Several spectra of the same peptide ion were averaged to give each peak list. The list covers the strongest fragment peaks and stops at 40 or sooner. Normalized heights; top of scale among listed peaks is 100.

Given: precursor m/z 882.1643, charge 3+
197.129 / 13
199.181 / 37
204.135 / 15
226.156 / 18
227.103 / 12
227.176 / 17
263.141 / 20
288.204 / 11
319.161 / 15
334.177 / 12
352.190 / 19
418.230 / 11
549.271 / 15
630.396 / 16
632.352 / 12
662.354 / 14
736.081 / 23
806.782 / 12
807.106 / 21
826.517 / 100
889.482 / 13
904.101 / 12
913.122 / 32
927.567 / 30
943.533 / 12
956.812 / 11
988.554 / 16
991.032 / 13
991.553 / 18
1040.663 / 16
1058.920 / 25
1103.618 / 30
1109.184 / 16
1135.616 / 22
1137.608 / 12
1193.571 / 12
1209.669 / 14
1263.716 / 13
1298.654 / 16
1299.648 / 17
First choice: ILPDPKFGSELLAKFVNILMVDGK
Confidence in the match: almost certain
Modified residues: none
Formula: C124H202N28O33S
Theoretical neutral mass: 2643.4710 Da
Explained intensity: 35%
Source protein: Small ribosomal subunit protein uS7 (rpsG, P02359)
Order not shown by the fragments: P3-D4, P5-A13, N17-I18, G23-K24
Interpreted peaks:
204.135,y2 +GK
319.161,y3 +D
418.230,y4 +V
549.271,y5 +M
662.354,y6 +L
889.482,y8 +NI
988.554,y9 +V
1135.616,y10 +F
1263.716,y11 +K
1103.618,y20++
1209.669,y22++ +PD
806.782,y22+++
227.176,b2 +IL
199.181,a2
807.106,y22+++ 13C

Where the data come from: The sample derives from Escherichia coli. Fragment ions were generated by HCD.